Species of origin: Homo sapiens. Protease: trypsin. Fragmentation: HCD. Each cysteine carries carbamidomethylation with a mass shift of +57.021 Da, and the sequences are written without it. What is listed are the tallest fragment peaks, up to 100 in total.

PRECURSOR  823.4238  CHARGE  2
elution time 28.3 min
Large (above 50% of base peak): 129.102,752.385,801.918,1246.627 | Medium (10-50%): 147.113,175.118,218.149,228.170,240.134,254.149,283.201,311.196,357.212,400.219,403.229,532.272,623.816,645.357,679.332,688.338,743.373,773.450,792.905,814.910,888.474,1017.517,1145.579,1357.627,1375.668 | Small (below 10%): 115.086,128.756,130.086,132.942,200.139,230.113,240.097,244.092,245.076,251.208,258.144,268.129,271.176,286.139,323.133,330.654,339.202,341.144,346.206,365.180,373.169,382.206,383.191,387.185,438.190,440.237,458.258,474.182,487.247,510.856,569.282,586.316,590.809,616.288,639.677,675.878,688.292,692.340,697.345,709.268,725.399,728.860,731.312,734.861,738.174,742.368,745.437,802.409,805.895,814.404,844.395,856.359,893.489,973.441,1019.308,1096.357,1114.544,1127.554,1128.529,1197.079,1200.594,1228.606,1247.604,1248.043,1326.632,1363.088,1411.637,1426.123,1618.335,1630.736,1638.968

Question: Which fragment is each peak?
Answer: 147.113 -> y1, 218.149 -> y2, 346.206 -> y4, 403.229 -> y5, 532.272 -> y6, 645.357 -> y7, 773.450 -> y8, 888.474 -> y9, 1017.517 -> y10, 1145.579 -> y11, 1246.627 -> y12, 623.816 -> y12^2, 1375.668 -> y13, 688.338 -> y13^2, 752.385 -> y14^2, 271.176 -> b2, 400.219 -> b3, 679.332 -> b12^2, 129.102 -> y1-H2O, 130.086 -> y1-NH3, 200.139 -> y2-H2O, 1228.606 -> y12-H2O, 743.373 -> y14-H2O^2, 254.149 -> b2-NH3, 382.206 -> b3-H2O, 383.191 -> b3-NH3, 856.359 -> b7-NH3, 115.086 -> a1, 814.910 -> precursor-NH3^2, 230.113 -> TQ internal, 240.134 -> KE-H2O internal, 244.092 -> EGG internal, 245.076 -> ED internal, 258.144 -> KE internal, 357.212 -> DKL internal, 373.169 -> EDK internal, 474.182 -> TQED internal, 487.247 -> KETQ internal

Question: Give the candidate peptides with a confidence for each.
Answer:
#1 [+43.0058]-VKETQEDKLEGGAAK: 99%

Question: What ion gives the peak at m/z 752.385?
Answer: The peak at m/z 752.385 belongs to y14^2, i.e. the last 14 residues (KETQEDKLEGGAAK), charge 2+.

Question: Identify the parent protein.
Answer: Band 4.1-like protein 2 (EPB41L2, O43491), residues 177 to 191.